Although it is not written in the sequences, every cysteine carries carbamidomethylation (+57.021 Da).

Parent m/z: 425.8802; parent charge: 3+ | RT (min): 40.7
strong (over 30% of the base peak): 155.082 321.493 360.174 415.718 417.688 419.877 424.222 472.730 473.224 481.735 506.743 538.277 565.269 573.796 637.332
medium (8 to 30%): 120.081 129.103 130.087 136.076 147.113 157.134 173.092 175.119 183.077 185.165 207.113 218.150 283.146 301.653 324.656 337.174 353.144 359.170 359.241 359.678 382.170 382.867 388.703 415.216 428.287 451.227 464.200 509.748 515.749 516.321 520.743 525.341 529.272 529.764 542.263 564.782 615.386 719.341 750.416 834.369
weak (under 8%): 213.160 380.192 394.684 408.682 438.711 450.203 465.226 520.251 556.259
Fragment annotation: no assignments
Top candidate: not identified

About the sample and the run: Organism: Moorella thermoacetica ATCC 39073. Recorded for this sample: strain: ATCC 39073. Peptides were produced with trypsin as the protease. Which instrument and fragmentation? Orbitrap Fusion Lumos and HCD.